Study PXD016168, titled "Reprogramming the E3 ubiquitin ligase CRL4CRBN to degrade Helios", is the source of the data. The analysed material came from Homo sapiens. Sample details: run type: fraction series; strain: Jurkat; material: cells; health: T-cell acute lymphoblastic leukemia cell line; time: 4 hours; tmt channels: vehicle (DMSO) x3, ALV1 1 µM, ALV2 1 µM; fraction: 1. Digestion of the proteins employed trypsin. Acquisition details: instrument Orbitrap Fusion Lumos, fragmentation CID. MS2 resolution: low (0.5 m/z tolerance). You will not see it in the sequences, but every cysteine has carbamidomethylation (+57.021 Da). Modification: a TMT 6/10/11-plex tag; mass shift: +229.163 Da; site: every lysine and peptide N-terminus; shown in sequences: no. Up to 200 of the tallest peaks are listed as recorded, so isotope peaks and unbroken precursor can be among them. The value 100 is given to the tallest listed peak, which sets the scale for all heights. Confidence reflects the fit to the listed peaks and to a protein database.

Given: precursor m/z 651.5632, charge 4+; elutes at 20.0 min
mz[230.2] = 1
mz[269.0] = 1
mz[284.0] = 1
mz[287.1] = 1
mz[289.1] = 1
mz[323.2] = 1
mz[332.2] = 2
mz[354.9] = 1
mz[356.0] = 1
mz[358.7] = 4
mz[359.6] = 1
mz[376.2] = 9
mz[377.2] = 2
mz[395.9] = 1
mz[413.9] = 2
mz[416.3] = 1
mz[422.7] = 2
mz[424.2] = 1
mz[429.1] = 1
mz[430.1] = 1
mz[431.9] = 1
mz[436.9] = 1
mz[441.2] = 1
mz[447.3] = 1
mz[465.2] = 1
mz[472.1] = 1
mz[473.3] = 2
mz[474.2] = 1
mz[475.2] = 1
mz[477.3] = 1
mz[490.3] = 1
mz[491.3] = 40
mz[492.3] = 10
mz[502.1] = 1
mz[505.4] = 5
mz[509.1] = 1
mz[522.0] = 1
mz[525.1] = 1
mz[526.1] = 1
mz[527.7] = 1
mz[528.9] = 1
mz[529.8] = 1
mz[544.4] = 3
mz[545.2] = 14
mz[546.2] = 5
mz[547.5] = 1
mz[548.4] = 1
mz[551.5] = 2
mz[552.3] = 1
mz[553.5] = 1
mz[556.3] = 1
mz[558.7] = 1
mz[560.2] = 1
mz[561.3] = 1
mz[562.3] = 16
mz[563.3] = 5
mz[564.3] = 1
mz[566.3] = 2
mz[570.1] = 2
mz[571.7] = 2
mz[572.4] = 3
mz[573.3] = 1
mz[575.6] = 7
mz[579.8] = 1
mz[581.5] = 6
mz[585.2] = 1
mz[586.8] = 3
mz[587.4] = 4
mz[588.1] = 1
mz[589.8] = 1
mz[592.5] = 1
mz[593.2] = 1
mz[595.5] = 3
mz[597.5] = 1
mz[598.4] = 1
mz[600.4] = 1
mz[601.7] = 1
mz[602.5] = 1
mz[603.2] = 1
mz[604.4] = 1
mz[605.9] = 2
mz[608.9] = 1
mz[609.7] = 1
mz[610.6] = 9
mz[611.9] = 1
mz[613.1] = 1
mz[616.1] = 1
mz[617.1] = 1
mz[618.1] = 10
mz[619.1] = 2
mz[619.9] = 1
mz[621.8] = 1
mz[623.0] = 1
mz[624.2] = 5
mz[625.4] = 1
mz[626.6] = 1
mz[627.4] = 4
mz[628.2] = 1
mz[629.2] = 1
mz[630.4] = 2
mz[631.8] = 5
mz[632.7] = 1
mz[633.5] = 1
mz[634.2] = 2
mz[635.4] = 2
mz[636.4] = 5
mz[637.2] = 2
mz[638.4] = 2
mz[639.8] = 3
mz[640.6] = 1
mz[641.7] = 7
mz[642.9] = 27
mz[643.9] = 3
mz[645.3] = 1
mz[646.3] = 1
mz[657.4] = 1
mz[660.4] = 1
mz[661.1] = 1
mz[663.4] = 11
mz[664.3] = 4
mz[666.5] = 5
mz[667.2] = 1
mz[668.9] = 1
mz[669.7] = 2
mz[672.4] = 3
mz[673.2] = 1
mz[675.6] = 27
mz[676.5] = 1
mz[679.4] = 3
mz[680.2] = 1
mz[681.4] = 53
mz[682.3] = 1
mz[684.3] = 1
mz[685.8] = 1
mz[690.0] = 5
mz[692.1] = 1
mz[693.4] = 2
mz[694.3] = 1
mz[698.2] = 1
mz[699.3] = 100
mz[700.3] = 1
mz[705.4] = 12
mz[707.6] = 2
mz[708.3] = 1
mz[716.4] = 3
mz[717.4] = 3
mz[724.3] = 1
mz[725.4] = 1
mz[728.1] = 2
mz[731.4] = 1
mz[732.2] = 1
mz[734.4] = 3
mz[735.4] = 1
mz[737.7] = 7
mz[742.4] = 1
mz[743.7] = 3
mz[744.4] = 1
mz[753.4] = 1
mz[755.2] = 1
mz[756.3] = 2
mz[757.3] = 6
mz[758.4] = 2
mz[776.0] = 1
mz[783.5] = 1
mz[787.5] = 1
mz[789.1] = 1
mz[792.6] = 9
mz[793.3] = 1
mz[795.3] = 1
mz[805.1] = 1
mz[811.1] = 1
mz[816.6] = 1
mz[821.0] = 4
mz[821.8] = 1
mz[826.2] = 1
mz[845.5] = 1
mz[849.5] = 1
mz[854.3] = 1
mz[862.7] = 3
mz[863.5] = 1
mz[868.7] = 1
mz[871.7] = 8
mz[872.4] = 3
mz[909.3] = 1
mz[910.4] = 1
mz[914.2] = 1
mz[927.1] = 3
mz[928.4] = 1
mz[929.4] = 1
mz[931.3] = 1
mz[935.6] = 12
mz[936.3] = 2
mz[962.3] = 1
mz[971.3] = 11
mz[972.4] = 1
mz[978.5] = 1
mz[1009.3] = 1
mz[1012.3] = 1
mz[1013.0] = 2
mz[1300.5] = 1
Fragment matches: 376.2 is y1 +K, 491.3 is y2 +D, 562.3 is y3 +A, 663.4 is y4 +T, 332.2 is y4²⁺, 734.4 is y5 +A, 545.2 is b3 +EAD, 757.3 is b5 +PD, 872.4 is b6 +D, 586.8 is b8²⁺ +HY, 699.3 is b10²⁺ +QP, 792.6 is b12²⁺ +GE, 821.0 is b13²⁺ +G, 935.6 is b15²⁺ +TQ, 971.3 is b16²⁺ +A, 544.4 is y3-H2O, 610.6 is y15-H2O³⁺ or y15-NH3³⁺, 377.2 is y1 isotope, 492.3 is y2 isotope, 546.2 is b3 isotope, 563.3 is y3 isotope, 664.3 is y4 isotope, 735.4 is y5 isotope, 758.4 is b5 isotope
ID: EADPDDHYQPGEGTQATADK [99%]
Modifications: only the fixed ones; Chemical formula: C104[13C]8H169N27[15N]2O42; Theoretical neutral mass: 2602.2189 Da; Intensity explained: 44%; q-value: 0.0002; Protein match: Inositol 1,4,5-trisphosphate-gated calcium channel ITPR1 (ITPR1, Q14643); Location: 1941-1960; Taxon: Homo sapiens; Precursor neutral mass: 2602.224 Da